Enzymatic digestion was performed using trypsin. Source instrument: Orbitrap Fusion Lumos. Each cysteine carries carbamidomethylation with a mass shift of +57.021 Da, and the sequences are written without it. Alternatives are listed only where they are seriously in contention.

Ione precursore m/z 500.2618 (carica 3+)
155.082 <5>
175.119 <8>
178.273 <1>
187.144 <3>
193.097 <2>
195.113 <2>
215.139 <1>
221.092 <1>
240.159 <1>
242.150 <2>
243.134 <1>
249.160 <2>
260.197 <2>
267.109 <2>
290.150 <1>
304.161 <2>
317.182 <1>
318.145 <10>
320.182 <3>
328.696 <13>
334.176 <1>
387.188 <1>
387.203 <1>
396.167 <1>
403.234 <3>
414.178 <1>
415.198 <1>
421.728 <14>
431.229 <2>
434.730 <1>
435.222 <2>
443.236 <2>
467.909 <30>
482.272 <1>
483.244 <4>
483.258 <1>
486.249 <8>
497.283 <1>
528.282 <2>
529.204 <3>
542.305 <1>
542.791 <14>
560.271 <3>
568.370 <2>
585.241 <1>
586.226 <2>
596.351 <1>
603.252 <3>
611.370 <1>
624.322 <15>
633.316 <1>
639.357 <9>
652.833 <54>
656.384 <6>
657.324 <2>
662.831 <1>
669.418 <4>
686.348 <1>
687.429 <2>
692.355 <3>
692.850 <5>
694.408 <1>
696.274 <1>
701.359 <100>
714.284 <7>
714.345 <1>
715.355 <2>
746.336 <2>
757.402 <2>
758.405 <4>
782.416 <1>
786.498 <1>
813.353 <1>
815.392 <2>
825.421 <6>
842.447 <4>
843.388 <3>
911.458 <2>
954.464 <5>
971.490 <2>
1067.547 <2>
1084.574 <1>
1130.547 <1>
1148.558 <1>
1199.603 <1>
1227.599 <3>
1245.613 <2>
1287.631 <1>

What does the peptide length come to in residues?
13 amino acid residues.

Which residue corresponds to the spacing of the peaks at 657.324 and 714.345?
The distance between the peaks is 57.021, which fits the residue mass of glycine (G), 57.021.

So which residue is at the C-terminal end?
Arginine (R).

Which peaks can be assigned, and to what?
175.12 -> y_1 +R, 304.16 -> y_2 +E, 656.38 -> y_5 +PVR, 328.70 -> y_5²⁺, 842.45 -> y_7 +GE, 421.73 -> y_7²⁺, 971.49 -> y_8 +E, 486.25 -> y_8²⁺, 1084.57 -> y_9 +L, 542.79 -> y_9²⁺, 624.32 -> y_10²⁺ +Y, 652.83 -> y_11²⁺ +G, 701.36 -> y_12²⁺ +P, 467.91 -> y_12³⁺, 195.11 -> b_2 +PP, 415.20 -> b_4 +GY, 528.28 -> b_5 +L, 657.32 -> b_6 +E, 714.35 -> b_7 +G, 843.39 -> b_8 +E, 662.83 -> b_12²⁺, 443.24 -> y_3-NH3, 542.31 -> y_4-NH3, 639.36 -> y_5-NH3, 320.18 -> y_5-NH3²⁺, 825.42 -> y_7-NH3, 954.46 -> y_8-NH3, 1067.55 -> y_9-NH3, 1287.63 -> y_11-NH3, 692.36 -> y_12-H2O²⁺, 692.85 -> y_12-NH3²⁺, 387.20 -> a_4, 686.35 -> a_7, 815.39 -> a_8, 155.08 -> internal PG, 193.10 -> internal GY-CO, 215.14 -> internal LE-CO, 221.09 -> internal GY, 243.13 -> internal LE, 318.15 -> internal PGY, 334.18 -> internal GYL, 431.23 -> internal PGYL, 482.27 -> internal EPVR, 560.27 -> internal PGYLE

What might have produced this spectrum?
#1 PPGYLEGEPVRER	99%